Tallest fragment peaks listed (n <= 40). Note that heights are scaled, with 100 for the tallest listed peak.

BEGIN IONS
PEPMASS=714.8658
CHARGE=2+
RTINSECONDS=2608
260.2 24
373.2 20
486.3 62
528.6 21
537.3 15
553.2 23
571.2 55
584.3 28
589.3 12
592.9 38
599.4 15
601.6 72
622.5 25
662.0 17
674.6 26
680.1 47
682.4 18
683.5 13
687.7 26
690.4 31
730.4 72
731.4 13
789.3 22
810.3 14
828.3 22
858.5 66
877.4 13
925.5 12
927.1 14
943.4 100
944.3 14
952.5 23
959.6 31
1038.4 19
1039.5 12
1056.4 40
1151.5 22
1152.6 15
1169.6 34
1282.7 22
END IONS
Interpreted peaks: 260.2 = y2 +LK; 373.2 = y3 +L; 486.3 = y4 +I; 730.4 = y6 +ED; 858.5 = y7 +K; 959.6 = y8 +T; 537.3 = y9++ +N; 571.2 = b5; 828.3 = b7 +KE; 943.4 = b8 +D; 1056.4 = b9 +I; 1169.6 = b10 +L; 1282.7 = b11 +L; 584.3 = y5-NH3; 553.2 = b5-H2O; 810.3 = b7-H2O; 1038.4 = b9-H2O; 1151.5 = b10-H2O; 601.6 = y5 or y10++; 731.4 = y6 13C; 944.3 = b8 13C; 1152.6 = b10-H2O 13C
Best hit: (-17.03)-QDENTKEDILLK, probability 99%
Mods: cyclisation to pyroglutamate on the N-terminus
Chemical formula: C61H101N15O24
Theoretical neutral mass: 1427.7144 Da
Cleavages seen: 9 of 11
Protein match: Vacuolar protein sorting-associated protein 8 homolog (Vps8, Q0P5W1)
Neutral mass: 1427.717 Da
Residues whose order the peaks leave open: Q1-E3

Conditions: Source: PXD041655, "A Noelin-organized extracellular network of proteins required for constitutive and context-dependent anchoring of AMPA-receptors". Species in the dataset: Mus musculus and Rattus norvegicus. Sample details: method: Orbitrap Elite, nanoLC-MS/MS, CID top-10, positive; genotype: Noelin-1 knockout; treatment: affinity purification with anti-Noelin-1 antibody (commercial). Enzymatic digestion was performed using trypsin. Fragmentation: CID. Expect fragment mass errors of up to 0.5 m/z.